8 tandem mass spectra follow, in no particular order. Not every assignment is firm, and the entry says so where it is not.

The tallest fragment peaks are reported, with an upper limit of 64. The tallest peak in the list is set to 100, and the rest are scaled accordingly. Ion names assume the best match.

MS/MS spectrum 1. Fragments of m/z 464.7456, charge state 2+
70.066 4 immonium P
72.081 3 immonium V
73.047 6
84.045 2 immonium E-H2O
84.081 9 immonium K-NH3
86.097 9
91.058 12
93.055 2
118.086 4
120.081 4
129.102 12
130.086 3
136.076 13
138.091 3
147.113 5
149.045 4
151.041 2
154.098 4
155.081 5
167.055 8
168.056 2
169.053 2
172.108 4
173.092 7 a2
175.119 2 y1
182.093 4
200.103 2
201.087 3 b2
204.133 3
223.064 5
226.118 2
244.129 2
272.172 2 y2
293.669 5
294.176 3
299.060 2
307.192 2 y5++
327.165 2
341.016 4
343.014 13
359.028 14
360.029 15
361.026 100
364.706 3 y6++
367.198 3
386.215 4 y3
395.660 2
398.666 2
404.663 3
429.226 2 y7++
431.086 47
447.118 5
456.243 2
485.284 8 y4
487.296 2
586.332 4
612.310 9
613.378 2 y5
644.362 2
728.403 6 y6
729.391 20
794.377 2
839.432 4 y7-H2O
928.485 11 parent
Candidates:
1. AEDKVNPR | 0.90
Error: -0.8 ppm
Measured neutral mass: 927.477 Da

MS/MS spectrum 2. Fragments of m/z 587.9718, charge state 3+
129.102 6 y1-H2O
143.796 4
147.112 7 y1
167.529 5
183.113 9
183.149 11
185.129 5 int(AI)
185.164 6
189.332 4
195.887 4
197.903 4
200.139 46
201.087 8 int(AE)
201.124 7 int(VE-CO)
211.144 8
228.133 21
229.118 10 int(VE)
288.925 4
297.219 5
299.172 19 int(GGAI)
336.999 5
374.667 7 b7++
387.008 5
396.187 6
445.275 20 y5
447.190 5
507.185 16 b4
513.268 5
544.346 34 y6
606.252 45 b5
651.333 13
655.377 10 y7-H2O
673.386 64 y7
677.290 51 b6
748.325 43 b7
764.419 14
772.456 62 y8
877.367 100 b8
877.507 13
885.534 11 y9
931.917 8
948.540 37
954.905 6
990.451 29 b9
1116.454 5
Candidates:
1. [Formyl]-HPEDVAAEIVEVGGAIK | 0.75
Measured neutral mass: 1760.894 Da

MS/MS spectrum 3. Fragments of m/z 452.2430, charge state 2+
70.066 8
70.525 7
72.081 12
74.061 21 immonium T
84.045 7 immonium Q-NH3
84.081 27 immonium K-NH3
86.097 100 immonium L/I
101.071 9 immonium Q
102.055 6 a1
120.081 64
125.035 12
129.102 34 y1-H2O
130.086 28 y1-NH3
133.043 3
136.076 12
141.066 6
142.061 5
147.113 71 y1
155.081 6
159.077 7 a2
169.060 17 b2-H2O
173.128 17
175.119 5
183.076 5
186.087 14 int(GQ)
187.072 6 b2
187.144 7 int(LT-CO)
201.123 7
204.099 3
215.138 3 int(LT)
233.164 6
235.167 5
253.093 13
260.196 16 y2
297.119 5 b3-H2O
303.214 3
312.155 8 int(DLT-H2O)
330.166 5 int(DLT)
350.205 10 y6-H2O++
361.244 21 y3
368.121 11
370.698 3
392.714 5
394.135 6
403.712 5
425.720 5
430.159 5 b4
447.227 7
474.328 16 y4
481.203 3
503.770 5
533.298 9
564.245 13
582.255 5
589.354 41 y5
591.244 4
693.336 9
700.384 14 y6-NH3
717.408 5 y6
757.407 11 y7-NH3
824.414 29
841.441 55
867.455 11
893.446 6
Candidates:
1. [Formyl]-TGQDLTIK | 0.90
Error: +0.6 ppm
Protein's organism: Flavobacterium johnsoniae
Measured neutral mass: 902.471 Da

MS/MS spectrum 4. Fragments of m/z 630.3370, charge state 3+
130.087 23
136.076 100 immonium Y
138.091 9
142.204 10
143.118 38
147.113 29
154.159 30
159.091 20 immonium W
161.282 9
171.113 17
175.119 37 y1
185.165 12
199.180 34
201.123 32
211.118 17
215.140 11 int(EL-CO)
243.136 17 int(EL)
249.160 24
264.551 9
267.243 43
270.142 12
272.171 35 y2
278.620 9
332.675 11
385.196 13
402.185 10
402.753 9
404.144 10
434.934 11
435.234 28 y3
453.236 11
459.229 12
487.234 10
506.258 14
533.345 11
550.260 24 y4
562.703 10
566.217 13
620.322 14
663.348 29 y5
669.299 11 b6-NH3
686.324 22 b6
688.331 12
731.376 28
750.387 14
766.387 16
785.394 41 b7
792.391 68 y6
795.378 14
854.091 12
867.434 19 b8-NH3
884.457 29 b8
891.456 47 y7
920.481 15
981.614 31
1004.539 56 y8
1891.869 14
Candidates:
1. KWAADNVVLVELDYPR via the M+1 peak | 0.99
Measured neutral mass: 1887.989 Da (M+1 peak)

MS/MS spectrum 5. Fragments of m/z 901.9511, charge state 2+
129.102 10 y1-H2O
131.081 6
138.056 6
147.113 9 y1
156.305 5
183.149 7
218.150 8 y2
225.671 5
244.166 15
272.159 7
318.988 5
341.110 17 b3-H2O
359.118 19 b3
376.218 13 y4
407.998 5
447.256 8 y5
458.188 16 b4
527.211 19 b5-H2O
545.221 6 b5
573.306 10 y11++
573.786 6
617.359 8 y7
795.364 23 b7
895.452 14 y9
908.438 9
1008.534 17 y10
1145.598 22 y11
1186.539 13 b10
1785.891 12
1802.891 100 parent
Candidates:
1. [Formyl]-NSEVSLHIYDVAAGTAK | 0.85
Error: +1.7 ppm
Protein's organism: Flavobacterium johnsoniae
Measured neutral mass: 1801.888 Da

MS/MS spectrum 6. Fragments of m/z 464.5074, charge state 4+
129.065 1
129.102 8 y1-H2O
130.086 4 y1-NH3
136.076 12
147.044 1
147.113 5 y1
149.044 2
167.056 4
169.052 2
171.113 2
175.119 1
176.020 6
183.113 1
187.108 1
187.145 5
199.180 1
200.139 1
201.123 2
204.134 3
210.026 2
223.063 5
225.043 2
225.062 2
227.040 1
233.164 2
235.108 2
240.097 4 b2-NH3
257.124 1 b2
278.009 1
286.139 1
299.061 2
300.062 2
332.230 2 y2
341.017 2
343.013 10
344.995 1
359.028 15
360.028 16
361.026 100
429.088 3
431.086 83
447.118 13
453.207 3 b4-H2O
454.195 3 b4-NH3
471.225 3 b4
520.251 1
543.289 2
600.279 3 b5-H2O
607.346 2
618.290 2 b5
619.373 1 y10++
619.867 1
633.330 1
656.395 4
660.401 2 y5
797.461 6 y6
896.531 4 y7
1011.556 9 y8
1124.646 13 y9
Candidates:
1. QQVDFLLDVHNTIK[Carbamidomethyl]K | 0.70
Measured neutral mass: 1854.000 Da

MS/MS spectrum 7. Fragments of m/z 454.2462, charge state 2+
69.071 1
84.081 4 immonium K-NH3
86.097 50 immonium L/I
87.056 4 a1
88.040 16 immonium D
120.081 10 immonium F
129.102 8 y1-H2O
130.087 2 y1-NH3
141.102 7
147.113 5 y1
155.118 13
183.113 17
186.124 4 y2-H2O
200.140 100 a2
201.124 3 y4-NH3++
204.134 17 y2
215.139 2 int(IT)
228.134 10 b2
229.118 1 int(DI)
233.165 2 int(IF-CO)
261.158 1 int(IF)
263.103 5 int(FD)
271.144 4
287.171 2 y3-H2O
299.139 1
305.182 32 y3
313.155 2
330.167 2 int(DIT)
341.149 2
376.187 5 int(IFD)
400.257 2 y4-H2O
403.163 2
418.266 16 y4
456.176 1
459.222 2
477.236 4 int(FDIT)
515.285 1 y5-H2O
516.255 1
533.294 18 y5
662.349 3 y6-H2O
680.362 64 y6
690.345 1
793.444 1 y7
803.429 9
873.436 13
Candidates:
1. NIFDITGK | 0.99
Error: -3.6 ppm
Protein's organism: Flavobacterium johnsoniae
Measured neutral mass: 906.478 Da

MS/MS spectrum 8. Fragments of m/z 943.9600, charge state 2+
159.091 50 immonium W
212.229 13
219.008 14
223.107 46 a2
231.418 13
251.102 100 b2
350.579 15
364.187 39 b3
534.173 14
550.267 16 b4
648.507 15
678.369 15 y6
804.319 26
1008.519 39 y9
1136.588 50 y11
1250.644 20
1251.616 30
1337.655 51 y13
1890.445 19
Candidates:
1. SYLWSNGATTQTTDITK | 0.90
Error: -0.2 ppm
Protein's organism: Flavobacterium johnsoniae
Measured neutral mass: 1885.905 Da

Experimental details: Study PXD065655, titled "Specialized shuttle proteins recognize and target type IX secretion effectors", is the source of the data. Species sampled: Flavobacterium johnsoniae. Digested with trypsin. Mass spectrometer used: Q Exactive Plus. Peaks come from MaxQuant's processed lists, in which most multiply charged fragments are given as 1+.